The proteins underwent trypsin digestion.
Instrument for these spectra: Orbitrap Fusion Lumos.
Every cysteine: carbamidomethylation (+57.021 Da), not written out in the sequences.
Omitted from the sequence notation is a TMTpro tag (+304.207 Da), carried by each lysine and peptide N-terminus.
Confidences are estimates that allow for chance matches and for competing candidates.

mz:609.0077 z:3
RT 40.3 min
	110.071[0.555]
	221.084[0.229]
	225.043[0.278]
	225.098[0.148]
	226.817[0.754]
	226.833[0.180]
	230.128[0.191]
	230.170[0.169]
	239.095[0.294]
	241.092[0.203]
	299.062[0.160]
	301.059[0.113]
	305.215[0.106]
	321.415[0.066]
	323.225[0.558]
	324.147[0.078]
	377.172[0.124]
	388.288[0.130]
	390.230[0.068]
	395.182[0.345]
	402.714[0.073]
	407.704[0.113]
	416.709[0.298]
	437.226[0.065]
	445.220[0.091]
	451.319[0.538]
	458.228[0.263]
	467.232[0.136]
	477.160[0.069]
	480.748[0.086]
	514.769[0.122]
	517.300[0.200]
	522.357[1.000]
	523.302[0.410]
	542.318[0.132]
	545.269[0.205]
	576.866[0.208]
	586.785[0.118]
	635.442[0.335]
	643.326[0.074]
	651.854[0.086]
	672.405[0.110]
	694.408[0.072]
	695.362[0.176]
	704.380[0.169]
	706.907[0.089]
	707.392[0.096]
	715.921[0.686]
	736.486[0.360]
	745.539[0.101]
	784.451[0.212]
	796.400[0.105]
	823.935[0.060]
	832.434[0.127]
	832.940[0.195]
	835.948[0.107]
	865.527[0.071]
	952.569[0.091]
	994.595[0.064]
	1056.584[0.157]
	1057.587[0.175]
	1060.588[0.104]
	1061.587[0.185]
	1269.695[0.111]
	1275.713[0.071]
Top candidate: AWHSSSETIAK
How sure: near certain
Molecular formula: C69[13C]14H131N17[15N]4O24
Calculated mass: 1824.0027 Da
Precursor error: -0.8 ppm
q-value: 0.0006
Neutral mass: 1824.001 Da
Residues the ladder does not order: A1-S5
Annotated peaks: 110.071 is imm(H), 305.215 is whole tag, 437.226 is b5^2, 451.319 is y1, 480.748 is b6^2, 522.357 is y2, 545.269 is b7^2, 586.785 is b8-H2O^2, 635.442 is y3, 643.326 is b9-H2O^2, 736.486 is y4, 865.527 is y5, 952.569 is y6